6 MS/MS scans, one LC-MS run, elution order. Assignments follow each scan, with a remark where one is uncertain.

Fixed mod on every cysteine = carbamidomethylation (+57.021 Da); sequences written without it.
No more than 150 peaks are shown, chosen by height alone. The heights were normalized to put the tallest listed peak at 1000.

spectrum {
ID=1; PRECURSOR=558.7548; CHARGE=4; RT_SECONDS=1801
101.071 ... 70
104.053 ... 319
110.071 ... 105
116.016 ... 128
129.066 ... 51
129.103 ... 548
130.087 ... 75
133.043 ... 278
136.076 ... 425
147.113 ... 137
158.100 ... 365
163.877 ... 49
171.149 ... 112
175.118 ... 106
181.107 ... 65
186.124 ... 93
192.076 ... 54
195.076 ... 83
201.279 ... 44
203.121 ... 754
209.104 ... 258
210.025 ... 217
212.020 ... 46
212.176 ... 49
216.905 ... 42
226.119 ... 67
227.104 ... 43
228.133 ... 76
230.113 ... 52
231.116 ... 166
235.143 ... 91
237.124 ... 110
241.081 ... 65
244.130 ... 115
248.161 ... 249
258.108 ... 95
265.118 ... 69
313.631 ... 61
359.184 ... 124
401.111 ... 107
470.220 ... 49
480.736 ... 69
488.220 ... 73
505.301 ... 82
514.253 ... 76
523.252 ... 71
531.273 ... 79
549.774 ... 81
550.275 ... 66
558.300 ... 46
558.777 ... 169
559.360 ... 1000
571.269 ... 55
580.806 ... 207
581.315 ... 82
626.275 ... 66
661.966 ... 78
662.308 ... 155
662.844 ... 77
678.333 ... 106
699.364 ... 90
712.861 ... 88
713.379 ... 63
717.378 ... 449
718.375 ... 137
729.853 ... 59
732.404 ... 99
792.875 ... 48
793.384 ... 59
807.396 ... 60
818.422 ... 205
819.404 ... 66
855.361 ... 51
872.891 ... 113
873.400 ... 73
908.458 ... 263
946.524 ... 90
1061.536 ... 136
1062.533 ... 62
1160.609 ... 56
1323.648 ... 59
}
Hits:
- MVQECCTYVDKTPDKETK: 99%
Elemental formula: C92H150N24O34S3
Precursor mass error: -0.3 ppm
Bond coverage: 13 of 17
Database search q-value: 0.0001
Measured neutral mass: 2230.990 Da
Peak annotations: a2 (203.121) | y1-H2O (129.103) | y6 (717.378) | immonium Y (136.076) | immonium M (104.053) | immonium C(cam) (133.043) | y2 (248.161) | y10^2 (580.806) | y7 (818.422) | b2 (231.116) | y1 (147.113) | y6 13C (718.375) | y9 (1061.536) | y6^2 (359.184) | int(DK) (244.130) | y14^2 (872.891) | int(TY-CO) (237.124) | int(QE) (258.108) | y6-H2O (699.364) | y8 (946.524) | y12^2 (712.861) | y4 (505.301) | y9^2 (531.273) | int(VQ) (228.133) | y1-NH3 (130.087) | b4 (488.220) | y14^2 13C (873.400) | immonium Q (101.071) | int(TY) (265.118) | y9 13C (1062.533) | y11 (1323.648) | y13^2 13C (793.384) | y10 (1160.609) | int(PDKET) (571.269) | int(QE-CO) (230.113) | b14-H2O^2 (855.361) | int(PDKE) (470.220) | y13^2 (792.875)

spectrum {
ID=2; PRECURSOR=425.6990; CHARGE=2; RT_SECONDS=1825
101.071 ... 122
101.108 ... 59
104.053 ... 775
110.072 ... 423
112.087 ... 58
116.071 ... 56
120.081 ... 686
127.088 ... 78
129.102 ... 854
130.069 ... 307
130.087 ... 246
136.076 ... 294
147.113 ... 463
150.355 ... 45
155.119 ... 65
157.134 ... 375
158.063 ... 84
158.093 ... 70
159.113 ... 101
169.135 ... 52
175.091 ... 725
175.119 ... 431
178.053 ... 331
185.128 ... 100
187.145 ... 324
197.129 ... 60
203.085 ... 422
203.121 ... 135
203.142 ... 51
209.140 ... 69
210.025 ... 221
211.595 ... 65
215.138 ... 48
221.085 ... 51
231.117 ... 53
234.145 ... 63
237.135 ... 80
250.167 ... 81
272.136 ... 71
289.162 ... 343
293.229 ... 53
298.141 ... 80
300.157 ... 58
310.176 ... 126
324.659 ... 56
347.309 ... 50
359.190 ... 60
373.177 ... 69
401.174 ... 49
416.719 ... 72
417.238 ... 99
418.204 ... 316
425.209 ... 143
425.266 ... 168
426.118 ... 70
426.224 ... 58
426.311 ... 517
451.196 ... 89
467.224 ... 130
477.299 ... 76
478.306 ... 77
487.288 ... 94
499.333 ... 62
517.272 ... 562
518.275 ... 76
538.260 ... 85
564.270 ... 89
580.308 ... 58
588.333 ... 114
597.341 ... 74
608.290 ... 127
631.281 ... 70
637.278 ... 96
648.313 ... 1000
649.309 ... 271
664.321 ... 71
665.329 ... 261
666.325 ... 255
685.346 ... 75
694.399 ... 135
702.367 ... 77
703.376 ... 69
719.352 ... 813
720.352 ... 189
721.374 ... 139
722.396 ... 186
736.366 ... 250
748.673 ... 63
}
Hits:
- MAMVENR: 95%
Elemental formula: C33H59N11O11S2
Precursor mass error: -0.3 ppm
Bond coverage: 6 of 6
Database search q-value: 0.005
Measured neutral mass: 849.383 Da
Peak annotations: y5 (648.313) | y6 (719.352) | immonium M (104.053) | a2 (175.091) | y4 (517.272) | y1 (175.119) | b2 (203.085) | y2 (289.162) | y3 (418.204) | y6 13C (720.352) | y4 13C (518.275) | y2-NH3 (272.136) | y5-NH3 (631.281) | y1-NH3 (158.093) | immonium R-NH3 (112.087) | y5^2 (324.659) | y3-NH3 (401.174)

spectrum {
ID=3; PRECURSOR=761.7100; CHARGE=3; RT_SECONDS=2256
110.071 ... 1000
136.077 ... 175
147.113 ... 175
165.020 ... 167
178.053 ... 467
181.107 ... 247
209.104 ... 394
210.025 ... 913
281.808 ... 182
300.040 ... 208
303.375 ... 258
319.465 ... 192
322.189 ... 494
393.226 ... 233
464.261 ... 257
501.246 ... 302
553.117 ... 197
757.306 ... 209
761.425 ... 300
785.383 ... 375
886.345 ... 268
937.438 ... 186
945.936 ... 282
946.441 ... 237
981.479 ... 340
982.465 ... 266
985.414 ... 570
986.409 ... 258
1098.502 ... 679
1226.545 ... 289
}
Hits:
- LAHAALATGNHQIVEMCYQR: 90%
Elemental formula: C97H155N31O29S2
Precursor mass error: +1.5 ppm
Bond coverage: 8 of 19
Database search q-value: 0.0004
Measured neutral mass: 2282.108 Da
Peak annotations: immonium H (110.071) | y8 (1098.502) | y7 (985.414) | b3 (322.189) | int(AH) (209.104) | y17^2 (981.479) | y9 (1226.545) | y16^2 (945.936) | y6 (886.345) | b18-NH3^2 (982.465) | b5 (464.261) | int(AH-CO) (181.107) | y16^2 13C (946.441) | b4 (393.226) | y5 (757.306) | y16-NH3^2 (937.438) | immonium Y (136.077)

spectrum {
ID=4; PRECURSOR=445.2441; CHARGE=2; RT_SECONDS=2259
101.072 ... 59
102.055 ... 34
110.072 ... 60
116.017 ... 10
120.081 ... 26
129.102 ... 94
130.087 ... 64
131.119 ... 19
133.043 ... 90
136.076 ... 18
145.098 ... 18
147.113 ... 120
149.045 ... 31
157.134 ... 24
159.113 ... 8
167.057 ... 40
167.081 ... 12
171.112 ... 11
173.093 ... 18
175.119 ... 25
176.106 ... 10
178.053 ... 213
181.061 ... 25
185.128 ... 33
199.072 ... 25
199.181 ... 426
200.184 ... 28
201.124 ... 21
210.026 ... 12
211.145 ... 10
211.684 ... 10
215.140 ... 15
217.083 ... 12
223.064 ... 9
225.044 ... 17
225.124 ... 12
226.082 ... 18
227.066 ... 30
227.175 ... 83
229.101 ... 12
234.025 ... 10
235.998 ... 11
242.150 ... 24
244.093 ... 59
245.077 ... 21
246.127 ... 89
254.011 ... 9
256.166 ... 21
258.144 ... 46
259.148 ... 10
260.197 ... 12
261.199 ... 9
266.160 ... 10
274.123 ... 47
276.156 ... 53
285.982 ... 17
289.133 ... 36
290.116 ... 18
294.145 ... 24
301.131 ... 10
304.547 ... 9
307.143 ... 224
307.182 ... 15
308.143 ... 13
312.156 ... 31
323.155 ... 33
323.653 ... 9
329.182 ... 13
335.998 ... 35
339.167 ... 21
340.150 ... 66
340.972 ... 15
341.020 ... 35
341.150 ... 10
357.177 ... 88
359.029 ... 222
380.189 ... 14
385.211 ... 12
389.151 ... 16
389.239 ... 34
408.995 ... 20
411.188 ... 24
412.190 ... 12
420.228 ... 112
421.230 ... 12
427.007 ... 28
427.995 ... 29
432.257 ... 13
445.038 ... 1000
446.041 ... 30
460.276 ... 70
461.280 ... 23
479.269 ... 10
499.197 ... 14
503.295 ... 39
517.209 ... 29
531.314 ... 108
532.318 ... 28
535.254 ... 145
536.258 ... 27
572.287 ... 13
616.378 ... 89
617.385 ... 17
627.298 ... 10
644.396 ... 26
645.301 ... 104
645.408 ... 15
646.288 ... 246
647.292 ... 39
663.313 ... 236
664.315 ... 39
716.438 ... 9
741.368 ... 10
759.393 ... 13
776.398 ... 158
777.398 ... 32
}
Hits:
- LLQDLCK: 95%
Elemental formula: C38H68N10O12S
Precursor mass error: -0.3 ppm
Bond coverage: 6 of 6
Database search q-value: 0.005
Measured neutral mass: 888.474 Da
Peak annotations: a2 (199.181) | y5-NH3 (646.288) | y5 (663.313) | y2 (307.143) | y6 (776.398) | y4 (535.254) | y1 (147.113) | y3 (420.228) | y5-H2O (645.301) | y1-H2O (129.102) | immonium C(cam) (133.043) | int(LC-CO) (246.127) | int(LQD) (357.177) | b2 (227.175) | y1-NH3 (130.087) | immonium Q (101.072) | int(QD) (244.093) | int(LC) (274.123) | y5 13C (664.315) | y5-NH3 13C (647.292) | y2-H2O (289.133) | y5-H2O^2 (323.155) | y6 13C (777.398) | int(QDLC) (517.209) | a2 13C (200.184) | y4 13C (536.258) | int(LQ) (242.150) | y2-NH3 (290.116) | int(DLC) (389.151) | y6-NH3^2 (380.189) | y3 13C (421.230) | y5-H2O^2 13C (323.653)

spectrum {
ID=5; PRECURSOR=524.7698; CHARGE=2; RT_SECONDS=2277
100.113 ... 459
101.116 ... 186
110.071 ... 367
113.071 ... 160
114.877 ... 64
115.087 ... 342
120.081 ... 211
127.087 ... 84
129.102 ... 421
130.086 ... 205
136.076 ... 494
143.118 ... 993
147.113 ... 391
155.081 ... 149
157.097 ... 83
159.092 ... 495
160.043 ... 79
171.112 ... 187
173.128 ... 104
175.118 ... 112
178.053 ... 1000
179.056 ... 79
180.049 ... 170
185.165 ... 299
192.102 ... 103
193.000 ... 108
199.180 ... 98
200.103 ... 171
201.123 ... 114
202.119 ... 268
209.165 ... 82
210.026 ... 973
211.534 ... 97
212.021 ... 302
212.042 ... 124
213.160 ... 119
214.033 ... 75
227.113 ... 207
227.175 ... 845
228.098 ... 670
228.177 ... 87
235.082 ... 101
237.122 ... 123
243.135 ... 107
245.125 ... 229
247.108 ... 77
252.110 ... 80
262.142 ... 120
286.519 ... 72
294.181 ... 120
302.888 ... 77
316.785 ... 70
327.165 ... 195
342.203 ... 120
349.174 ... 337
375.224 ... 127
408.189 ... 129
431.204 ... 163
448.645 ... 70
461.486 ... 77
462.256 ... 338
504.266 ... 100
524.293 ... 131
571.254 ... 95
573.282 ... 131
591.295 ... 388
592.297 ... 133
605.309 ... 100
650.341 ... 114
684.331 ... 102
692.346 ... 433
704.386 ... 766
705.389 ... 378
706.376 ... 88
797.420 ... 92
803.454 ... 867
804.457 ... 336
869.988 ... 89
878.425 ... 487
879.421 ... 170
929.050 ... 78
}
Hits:
- AVWSTEVEK: 95%
Elemental formula: C47H73N11O16
Precursor mass error: +1.3 ppm
Bond coverage: 6 of 8
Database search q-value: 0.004
Measured neutral mass: 1047.525 Da
Peak annotations: a2 (143.118) | immonium W (159.092) | y7 (878.425) | y6 (692.346) | y1-H2O (129.102) | y1 (147.113) | y1-NH3 (130.086) | b2 (171.112) | y7 13C (879.421) | y7-NH3^2 (431.204) | y3 (375.224) | y5 (605.309) | y4 (504.266)

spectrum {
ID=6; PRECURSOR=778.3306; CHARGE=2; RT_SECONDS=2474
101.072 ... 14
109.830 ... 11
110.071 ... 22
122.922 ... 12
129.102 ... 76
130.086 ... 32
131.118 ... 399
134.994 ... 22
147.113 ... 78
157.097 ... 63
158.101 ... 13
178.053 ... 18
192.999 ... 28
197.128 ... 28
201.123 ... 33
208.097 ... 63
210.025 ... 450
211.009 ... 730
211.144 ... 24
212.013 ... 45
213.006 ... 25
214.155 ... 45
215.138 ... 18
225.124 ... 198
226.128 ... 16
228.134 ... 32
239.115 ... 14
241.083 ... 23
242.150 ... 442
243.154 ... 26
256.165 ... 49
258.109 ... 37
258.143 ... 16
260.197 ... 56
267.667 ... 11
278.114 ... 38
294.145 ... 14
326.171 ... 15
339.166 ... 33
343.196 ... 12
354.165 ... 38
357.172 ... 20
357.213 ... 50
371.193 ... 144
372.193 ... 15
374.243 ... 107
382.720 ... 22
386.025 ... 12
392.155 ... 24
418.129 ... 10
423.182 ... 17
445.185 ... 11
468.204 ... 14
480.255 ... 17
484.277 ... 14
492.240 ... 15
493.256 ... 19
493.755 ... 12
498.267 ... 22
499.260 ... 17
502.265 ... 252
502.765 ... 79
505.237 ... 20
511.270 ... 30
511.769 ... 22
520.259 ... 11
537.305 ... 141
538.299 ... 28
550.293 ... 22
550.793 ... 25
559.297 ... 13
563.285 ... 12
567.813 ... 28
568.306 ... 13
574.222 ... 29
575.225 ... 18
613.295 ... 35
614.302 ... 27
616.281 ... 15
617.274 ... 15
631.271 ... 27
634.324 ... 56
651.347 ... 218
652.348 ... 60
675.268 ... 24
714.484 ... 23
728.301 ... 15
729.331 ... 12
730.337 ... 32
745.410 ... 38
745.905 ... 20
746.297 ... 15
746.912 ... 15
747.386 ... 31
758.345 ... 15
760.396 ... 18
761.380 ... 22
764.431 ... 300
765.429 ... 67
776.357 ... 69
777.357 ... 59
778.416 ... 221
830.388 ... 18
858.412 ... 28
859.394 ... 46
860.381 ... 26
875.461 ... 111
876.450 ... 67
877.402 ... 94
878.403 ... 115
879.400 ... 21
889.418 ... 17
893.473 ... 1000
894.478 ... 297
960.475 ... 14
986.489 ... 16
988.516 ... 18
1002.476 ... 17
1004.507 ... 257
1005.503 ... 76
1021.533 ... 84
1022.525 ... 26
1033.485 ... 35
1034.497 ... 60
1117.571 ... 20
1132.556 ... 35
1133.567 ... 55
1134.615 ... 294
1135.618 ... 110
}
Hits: unknown
Measured neutral mass: 1554.647 Da

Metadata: The protease here was trypsin. Note that the data were acquired on Q Exactive with HCD fragmentation.